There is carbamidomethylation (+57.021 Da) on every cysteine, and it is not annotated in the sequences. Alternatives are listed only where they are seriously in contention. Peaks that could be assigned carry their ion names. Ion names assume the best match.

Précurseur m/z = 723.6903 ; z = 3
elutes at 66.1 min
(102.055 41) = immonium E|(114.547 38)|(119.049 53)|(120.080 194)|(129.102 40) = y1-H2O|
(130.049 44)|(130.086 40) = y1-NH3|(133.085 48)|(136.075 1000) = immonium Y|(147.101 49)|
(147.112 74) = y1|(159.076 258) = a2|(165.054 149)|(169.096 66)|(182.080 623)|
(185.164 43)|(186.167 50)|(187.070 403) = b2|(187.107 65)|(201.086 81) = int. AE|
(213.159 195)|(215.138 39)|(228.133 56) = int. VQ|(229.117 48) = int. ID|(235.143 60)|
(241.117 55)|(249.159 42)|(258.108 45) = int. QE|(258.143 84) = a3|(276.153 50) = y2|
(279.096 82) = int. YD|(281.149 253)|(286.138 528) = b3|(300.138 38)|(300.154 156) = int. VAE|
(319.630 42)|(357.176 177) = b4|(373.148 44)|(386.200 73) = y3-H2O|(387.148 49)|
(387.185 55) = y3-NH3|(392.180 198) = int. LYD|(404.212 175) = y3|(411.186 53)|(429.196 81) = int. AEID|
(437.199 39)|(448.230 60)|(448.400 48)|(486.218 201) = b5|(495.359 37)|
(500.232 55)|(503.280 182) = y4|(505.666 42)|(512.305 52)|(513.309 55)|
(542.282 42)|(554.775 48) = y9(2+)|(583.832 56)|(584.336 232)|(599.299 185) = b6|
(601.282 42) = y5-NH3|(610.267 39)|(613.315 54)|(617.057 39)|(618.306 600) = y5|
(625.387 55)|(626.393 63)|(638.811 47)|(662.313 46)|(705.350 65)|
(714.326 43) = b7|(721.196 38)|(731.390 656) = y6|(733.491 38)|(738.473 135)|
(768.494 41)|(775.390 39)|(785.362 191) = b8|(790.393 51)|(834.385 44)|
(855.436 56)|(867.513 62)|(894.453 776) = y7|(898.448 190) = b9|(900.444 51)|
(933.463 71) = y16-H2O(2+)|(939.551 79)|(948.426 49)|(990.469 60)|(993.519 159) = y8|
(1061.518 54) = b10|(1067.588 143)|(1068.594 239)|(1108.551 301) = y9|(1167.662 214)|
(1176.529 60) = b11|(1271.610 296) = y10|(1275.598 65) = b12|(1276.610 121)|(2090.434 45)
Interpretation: DAVAEIDALYDVYLDVQEK
Est. probability: 99%
Formula: C97H149N21O35 | Theoretical neutral mass: 2168.0525 Da | Bonds covered: 17 of 18 | Species: Homo sapiens | Precursor neutral mass: 2168.049 Da | Residues the ladder does not order: D1-A2

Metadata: The sample under study is from Homo sapiens. Fragmentation: HCD.